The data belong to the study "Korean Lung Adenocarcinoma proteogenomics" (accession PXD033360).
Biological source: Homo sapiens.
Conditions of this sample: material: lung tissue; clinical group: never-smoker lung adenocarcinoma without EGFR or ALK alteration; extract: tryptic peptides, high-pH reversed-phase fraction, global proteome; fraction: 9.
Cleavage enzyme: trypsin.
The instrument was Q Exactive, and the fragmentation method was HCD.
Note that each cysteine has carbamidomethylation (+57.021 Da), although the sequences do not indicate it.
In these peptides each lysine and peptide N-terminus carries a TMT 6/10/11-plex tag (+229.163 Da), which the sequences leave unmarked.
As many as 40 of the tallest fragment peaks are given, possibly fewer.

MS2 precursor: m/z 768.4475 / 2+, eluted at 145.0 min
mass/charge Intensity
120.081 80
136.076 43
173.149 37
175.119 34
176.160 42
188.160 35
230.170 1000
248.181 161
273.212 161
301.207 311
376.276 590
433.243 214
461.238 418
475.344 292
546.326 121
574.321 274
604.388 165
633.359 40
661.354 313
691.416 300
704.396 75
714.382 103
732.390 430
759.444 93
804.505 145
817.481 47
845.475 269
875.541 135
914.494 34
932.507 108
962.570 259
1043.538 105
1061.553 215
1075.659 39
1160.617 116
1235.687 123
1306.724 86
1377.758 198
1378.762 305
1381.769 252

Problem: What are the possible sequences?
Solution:
  ACLSALSEVK - firm

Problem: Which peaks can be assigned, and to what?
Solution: 230.170 whole tag, 273.212 a1, 301.207 b1, 376.276 y1, 433.243 a2, 461.238 b2, 475.344 y2, 546.326 a3, 574.321 b3, 604.388 y3, 633.359 a4, 661.354 b4, 691.416 y4, 704.396 a5, 714.382 b5-H2O, 732.390 b5, 759.444 parent-H2O 2+, 804.505 y5, 817.481 a6, 845.475 b6, 875.541 y6, 914.494 b7-H2O, 932.507 b7, 962.570 y7, 1043.538 b8-H2O, 1061.553 b8, 1075.659 y8, 1160.617 b9, 1235.687 y9

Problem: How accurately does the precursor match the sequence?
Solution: Error +0.6 ppm vs. calculated m/z 768.4470.

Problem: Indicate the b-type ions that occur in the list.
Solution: b1, b2, b3, b4, b5, b6, b7, b8 and b9.

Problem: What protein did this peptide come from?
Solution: Phosphatidylinositol 4-kinase alpha (PI4KA, P42356), residues 1760 to 1769.